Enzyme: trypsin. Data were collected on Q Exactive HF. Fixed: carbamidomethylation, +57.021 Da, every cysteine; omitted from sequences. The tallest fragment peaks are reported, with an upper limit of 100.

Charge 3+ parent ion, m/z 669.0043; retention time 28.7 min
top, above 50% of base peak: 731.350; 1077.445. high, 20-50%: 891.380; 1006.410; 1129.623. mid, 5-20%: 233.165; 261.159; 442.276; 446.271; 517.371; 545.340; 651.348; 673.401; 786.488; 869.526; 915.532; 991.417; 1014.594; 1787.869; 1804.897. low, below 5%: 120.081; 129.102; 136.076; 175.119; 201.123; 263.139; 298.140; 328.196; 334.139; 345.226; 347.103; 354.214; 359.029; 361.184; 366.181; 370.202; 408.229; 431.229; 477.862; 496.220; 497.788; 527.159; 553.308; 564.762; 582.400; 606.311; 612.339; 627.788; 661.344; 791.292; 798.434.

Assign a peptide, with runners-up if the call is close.
SIDGCSQKDVELQVTGIR (confidence 99%)

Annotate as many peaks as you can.
175.12 y1, 345.23 y3, 446.27 y4, 545.34 y5, 673.40 y6, 786.49 y7, 915.53 y8, 1014.59 y9, 1129.62 y10, 1804.90 y16, 201.12 b2, 991.42 b9, 496.22 b9++, 328.20 y3-NH3, 1787.87 y16-NH3, 298.14 b3-H2O

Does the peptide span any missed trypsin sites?
Total missed: 1 (after K8).